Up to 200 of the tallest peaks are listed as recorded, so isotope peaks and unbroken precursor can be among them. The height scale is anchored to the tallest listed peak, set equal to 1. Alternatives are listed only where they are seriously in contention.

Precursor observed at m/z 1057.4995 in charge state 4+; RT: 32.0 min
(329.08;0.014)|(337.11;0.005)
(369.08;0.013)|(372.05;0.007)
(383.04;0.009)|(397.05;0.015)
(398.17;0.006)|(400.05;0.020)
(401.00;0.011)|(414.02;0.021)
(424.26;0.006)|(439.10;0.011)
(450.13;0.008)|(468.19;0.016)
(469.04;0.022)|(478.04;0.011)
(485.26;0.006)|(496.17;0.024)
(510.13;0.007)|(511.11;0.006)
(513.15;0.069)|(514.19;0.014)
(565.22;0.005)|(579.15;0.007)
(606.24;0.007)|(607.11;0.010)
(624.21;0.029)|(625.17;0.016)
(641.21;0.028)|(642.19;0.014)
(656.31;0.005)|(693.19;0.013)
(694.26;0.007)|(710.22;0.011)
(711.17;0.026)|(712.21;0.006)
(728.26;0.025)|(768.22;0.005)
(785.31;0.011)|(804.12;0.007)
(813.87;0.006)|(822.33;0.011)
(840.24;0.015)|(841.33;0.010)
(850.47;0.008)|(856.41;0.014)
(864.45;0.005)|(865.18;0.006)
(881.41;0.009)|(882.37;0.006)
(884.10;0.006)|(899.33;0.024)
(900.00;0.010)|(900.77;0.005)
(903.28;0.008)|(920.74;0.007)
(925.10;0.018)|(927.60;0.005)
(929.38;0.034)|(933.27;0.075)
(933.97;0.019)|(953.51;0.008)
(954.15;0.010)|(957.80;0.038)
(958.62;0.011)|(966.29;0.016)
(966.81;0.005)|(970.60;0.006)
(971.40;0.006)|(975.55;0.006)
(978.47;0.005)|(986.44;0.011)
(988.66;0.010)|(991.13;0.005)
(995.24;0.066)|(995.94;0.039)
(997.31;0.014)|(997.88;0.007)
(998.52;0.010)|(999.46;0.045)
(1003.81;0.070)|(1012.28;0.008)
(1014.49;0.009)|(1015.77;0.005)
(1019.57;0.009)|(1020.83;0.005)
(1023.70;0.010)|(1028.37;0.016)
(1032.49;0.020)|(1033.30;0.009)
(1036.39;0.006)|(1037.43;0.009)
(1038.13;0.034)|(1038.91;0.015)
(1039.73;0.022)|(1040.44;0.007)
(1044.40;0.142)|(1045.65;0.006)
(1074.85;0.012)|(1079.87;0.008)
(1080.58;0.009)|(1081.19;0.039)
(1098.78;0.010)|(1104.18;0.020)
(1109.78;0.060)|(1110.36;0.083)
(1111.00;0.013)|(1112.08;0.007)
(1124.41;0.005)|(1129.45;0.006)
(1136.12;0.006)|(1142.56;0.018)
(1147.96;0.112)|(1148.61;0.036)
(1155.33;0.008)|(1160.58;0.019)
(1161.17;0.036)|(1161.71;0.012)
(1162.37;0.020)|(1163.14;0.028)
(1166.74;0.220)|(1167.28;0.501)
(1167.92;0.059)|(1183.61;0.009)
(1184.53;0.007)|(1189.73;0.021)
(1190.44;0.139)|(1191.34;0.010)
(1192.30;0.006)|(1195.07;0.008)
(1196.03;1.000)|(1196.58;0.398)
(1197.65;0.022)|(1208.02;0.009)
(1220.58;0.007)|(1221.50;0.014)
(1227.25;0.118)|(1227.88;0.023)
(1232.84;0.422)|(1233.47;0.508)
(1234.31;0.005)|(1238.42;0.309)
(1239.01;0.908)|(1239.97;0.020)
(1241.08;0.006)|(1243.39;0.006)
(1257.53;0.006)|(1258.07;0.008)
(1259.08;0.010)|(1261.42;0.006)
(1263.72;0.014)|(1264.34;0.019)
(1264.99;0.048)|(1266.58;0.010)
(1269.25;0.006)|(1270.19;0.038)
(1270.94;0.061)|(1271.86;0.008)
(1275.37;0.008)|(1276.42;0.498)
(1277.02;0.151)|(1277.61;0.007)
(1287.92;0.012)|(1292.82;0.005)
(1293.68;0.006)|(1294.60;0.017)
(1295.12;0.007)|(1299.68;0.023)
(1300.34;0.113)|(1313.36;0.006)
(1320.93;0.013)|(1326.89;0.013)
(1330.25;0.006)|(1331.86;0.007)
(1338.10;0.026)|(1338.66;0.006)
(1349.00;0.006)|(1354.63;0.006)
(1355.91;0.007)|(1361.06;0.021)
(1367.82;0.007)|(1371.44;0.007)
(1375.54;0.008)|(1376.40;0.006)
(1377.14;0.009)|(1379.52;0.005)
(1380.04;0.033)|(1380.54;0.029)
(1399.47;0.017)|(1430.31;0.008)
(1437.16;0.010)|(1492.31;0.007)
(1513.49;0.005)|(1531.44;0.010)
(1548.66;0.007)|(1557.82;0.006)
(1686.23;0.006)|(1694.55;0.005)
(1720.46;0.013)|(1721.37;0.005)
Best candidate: VDNALQSGNSQESVTEQDSKDSTYSLSSTLTLSKADYEK via the M+1 peak (0.90)
Modified residues: none
Elemental formula: C175H281N47O74
Theoretical neutral mass: 4224.9670 Da
Explained intensity: 39%
Bonds covered: 10 of 38
Annotated peaks: 933.27 is y25+++ | 1038.13 is y28+++ | 1147.96 is y31+++ | 1166.74 is y32+++ | 1196.03 is y33+++ | 1239.01 is y34+++ | 1276.42 is y35+++ | 1300.34 is y36+++ | 1338.10 is y37+++ | 513.15 is b5+ | 641.21 is b6+ | 728.26 is b7+ | 899.33 is b9+ | 496.17 is b5-NH3+ | 624.21 is b6-NH3+ | 711.17 is b7-NH3+ | 514.19 is b5+ isotope | 625.17 is b6-NH3+ isotope | 642.19 is b6+ isotope | 712.21 is b7-NH3+ isotope

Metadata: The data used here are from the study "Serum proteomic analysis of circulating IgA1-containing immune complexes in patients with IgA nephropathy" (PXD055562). Organism(s): Homo sapiens. The peptides result from digestion with trypsin. Spectra were acquired on LTQ Orbitrap Velos. MS2 resolution: low (0.5 m/z tolerance).